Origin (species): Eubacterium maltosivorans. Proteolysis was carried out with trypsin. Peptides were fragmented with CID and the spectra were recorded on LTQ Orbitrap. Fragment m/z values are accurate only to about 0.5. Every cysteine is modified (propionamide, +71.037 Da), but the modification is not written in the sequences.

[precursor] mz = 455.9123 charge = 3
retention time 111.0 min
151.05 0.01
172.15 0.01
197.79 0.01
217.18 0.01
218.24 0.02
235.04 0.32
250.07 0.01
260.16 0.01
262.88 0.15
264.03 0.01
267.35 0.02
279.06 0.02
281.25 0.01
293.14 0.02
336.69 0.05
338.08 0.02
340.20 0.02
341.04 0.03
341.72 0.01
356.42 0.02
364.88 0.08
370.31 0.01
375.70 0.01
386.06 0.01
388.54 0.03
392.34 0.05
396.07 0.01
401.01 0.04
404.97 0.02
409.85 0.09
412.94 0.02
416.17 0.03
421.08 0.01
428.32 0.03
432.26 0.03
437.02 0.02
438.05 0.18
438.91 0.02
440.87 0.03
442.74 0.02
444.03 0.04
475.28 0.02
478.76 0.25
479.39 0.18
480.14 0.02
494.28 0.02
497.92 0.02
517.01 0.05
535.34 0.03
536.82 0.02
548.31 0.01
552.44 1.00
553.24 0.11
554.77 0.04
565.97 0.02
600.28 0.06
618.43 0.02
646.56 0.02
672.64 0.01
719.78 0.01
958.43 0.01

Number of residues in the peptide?
It contains 11 residues.

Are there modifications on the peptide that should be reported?
The answer is no.

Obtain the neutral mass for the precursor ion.
1364.715 Da, the result of (m/z minus 1.00728) times 3.

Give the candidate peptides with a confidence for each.
DFFGVKPEWLK
Match confidence: 99%
Alternative assignments: none found

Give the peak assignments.
y5++ (336.69); y6++ (401.01); y8++ (478.76); y9++ (552.44); b2 (262.88); y3-H2O (428.32); a2 (235.04)

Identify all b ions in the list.
b2.